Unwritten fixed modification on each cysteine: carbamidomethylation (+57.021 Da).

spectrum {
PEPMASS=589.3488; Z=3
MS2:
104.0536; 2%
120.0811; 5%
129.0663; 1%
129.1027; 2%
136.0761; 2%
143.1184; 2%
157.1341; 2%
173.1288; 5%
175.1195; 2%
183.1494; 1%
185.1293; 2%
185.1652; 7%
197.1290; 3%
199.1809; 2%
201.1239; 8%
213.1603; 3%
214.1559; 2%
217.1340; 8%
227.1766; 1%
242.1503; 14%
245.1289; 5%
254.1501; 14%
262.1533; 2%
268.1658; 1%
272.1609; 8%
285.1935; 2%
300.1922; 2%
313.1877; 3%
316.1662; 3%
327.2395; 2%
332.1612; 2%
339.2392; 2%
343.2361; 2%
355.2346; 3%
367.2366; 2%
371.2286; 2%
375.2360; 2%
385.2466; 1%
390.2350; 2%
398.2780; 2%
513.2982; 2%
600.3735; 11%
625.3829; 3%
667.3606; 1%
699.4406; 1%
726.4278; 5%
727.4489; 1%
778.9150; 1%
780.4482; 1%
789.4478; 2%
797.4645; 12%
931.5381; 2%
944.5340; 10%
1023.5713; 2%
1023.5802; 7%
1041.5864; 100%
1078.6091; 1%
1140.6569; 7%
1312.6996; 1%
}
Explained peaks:
120.0811  immonium F
129.0663  b2+
157.1341  internal LA-CO
173.1288  internal SL-CO
175.1195  y1+
185.1293  internal LA
185.1652  internal LV-CO
197.1290  internal VP
199.1809  internal IL-CO
201.1239  internal SL
213.1603  internal LV
214.1559  a3+
217.1340  internal PF-CO
227.1766  internal IL
242.1503  b3+
245.1289  internal PF
254.1501  internal LAS-H2O
262.1533  y2+
272.1609  internal LAS
300.1922  internal SLV
316.1662  internal PFA
327.2395  a4+
355.2346  b4+
371.2286  internal ASLV
375.2360  y3+
385.2466  internal ILAS
390.2350  y7-H2O++
625.3829  y5+
667.3606  internal PFATLH
726.4278  y6+
797.4645  y7+
944.5340  y8+
1023.5713  y9-H2O+
1041.5864  y9+
1140.6569  y10+
First choice: AGILASLVPFATLHLSR
Est. probability: 99%
Not ruled out: none close
PTMs: none; Formula: C82H136N22O21; Calculated mass: 1765.0250 Da; Precursor mass error: -0.3 ppm; Bonds covered: 12 of 16; From protein: Transmembrane protein (Tb10.70.3970, Q38BQ1); Protein's organism: Trypanosoma brucei; Neutral mass: 1765.025 Da; Residues whose order the peaks leave open: A1-G2, A5-L7, L13-H14

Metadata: Material from Trypanosoma brucei was analysed. Sample details: material: cells; time: bloodstream form. Cleaved with trypsin. For these measurements the instrument was Q Exactive. Multiply charged fragments may be listed at their singly charged m/z, since the data were charge-deconvoluted.